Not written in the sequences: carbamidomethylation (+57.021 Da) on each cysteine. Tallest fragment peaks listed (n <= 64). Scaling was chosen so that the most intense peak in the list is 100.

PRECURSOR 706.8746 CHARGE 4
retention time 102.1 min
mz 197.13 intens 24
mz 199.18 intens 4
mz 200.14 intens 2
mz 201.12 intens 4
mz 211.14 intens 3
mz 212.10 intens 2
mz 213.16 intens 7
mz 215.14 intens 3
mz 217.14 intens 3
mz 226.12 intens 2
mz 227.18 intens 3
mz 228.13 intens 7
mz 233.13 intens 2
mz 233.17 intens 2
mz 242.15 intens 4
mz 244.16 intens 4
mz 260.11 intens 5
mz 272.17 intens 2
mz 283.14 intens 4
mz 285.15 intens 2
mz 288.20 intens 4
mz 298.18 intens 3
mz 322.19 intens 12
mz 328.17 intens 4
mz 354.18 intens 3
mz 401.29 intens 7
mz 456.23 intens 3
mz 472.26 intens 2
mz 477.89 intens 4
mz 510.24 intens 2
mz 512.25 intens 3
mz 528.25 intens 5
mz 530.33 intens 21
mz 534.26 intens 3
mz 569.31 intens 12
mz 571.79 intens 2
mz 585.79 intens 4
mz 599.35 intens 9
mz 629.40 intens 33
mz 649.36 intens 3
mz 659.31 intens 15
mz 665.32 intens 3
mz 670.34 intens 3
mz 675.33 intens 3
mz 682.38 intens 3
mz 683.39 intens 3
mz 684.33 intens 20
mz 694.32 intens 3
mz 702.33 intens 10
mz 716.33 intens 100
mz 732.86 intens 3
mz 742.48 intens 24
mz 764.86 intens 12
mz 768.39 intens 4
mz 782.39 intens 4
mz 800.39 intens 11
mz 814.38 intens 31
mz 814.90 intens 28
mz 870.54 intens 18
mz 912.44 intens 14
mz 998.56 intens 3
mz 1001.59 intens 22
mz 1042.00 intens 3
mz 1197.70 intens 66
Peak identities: 197.13 [int. PV]; 199.18 [int. II-CO]; 212.10 [int. NP]; 213.16 [int. VI]; 227.18 [int. II]; 242.15 [int. QL]; 260.11 [int. MQ]; 285.15 [b5 2+]; 288.20 [y2]; 328.17 [int. PVM]; 401.29 [y3]; 456.23 [int. PVMQ]; 472.26 [int. VMQL]; 477.89 [b12 3+]; 510.24 [b13 3+]; 512.25 [b9 2+]; 530.33 [y4]; 569.31 [b5]; 585.79 [b10 2+]; 599.35 [y10 2+]; 629.40 [y5]; 659.31 [b11 2+]; 682.38 [b6]; 716.33 [b12 2+]; 742.48 [y6]; 764.86 [b13 2+]; 814.38 [b14 2+]; 870.54 [y7]; 912.44 [b16 2+]; 1001.59 [y8]; 1042.00 [b18 2+]; 1197.70 [y10]
ID: RPESVIGM(+15.99)HFM(+15.99)NPVPVMQLVEIIR [0.70]; or RPESVIGM(+15.99)HFM(+15.99)NPVPVMQLVELIR [0.30]
The I/L forms fit the peaks equally well.
Observed mass: 2823.469 Da

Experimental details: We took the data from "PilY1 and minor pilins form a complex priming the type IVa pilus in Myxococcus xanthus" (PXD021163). The origin of the sample is Myxococcus xanthus DK 1622. The sample: strain: DK1622 derivative. Cleavage enzyme: trypsin. Recorded on Q Exactive.